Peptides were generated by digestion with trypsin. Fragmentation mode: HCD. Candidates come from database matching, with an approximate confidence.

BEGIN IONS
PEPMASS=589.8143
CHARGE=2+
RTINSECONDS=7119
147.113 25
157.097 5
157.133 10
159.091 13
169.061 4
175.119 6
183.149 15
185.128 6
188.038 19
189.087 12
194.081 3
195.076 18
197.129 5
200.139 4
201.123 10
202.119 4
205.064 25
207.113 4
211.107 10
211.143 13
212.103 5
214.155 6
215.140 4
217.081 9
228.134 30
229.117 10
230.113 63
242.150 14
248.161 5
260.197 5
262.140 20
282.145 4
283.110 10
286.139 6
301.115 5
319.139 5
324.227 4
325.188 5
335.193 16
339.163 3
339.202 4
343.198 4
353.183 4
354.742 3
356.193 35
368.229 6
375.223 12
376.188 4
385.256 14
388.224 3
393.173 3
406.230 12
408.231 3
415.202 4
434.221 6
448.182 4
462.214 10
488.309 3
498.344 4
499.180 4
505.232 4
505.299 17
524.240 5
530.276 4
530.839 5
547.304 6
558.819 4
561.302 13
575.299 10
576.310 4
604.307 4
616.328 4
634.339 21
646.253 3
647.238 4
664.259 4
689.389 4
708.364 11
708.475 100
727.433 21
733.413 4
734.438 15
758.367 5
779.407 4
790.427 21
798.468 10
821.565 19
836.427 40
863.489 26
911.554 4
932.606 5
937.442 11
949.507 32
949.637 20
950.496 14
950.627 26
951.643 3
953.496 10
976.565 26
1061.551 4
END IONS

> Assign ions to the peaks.
m/z 147.113: y1
m/z 262.140: y2
m/z 375.223: y3
m/z 561.302: y4
m/z 708.364: y5
m/z 779.407: y6
m/z 836.427: y7
m/z 949.507: y8
m/z 230.113: b2
m/z 343.198: b3
m/z 212.103: b2-H2O
m/z 325.188: b3-H2O
m/z 202.119: a2
m/z 242.150: internal IGA
m/z 462.214: internal GAFW
m/z 159.091: imm W

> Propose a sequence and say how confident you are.
TQIGAFWLDK
Posterior probability: 99%
Probable co-eluting peptide: SEEGNFFYGVEVASTK (3+), giving b2 217.081, y2 248.161, y3 335.193, y4 406.230, y5 505.299, y6 634.339, b6 664.259, y7 733.413, y8 790.427, y9 953.496